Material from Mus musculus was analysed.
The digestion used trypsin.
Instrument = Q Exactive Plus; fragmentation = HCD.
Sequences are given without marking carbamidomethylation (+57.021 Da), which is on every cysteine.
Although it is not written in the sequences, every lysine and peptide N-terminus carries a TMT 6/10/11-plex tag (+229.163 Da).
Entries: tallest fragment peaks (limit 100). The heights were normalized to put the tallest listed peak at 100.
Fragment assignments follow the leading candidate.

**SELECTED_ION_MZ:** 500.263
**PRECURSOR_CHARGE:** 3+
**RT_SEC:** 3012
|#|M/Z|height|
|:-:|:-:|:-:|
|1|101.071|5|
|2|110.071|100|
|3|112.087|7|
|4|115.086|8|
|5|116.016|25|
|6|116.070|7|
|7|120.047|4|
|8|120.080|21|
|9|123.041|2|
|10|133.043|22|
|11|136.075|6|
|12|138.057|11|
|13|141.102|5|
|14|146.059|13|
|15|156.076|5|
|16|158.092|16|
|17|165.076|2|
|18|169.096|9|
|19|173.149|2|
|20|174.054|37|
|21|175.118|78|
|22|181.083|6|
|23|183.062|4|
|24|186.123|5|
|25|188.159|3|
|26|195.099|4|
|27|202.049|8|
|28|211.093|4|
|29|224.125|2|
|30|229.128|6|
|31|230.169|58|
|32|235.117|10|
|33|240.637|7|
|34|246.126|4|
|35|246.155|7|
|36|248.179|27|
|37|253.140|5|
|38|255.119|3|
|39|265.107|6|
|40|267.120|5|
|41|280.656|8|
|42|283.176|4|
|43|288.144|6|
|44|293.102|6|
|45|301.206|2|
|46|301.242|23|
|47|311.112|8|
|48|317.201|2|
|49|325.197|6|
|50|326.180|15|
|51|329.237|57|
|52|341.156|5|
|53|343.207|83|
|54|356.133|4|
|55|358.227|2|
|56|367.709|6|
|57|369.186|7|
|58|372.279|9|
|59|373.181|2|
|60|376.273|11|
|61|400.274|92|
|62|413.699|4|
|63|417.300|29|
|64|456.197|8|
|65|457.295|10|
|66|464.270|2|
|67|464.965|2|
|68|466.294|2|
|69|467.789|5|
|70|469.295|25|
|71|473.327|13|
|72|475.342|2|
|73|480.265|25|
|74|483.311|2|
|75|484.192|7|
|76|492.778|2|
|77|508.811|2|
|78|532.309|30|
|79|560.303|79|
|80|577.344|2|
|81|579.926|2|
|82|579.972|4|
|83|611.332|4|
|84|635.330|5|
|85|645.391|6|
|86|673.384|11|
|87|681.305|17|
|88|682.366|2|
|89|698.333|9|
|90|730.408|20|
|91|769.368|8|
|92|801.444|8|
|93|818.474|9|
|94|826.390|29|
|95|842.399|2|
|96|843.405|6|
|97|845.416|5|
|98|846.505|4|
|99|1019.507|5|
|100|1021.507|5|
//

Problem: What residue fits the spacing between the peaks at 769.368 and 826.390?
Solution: Spacing 57.022 -> glycine (G), residue mass 57.021.

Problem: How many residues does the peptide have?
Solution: A total of 11 residues.

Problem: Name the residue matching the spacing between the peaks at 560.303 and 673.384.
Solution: They sit 113.081 apart, and that matches leucine or isoleucine (L/I) (residue mass 113.084).

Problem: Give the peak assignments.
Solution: y1 = 175.118; y2 = 246.155; y3 = 343.207; y4 = 480.265; y4++ = 240.637; y5 = 698.333; y6 = 769.368; y7 = 826.390; y7++ = 413.699; b1 = 329.237; b2 = 400.274; b3 = 560.303; b4 = 673.384; b5 = 730.408; b6 = 801.444; b7 = 1019.507; y1-NH3 = 158.092; y2-NH3 = 229.128; y3-H2O = 325.197; y3-NH3 = 326.180; y5-NH3 = 681.305; y5-NH3++ = 341.156; a1 = 301.242; a2 = 372.279; a3 = 532.309; a4 = 645.391; int PA-CO = 141.102; int PA = 169.096; int HP = 235.117; int W(diox)H = 356.133; int GAW(diox)H = 484.192; imm. H = 110.071; imm. R-NH3 = 112.087; imm. C(cam) = 133.043; tag ion = 230.169

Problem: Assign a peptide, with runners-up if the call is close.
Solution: VACIGAW(diox)HPAR
Confidence: strong
Lower-ranked matches: none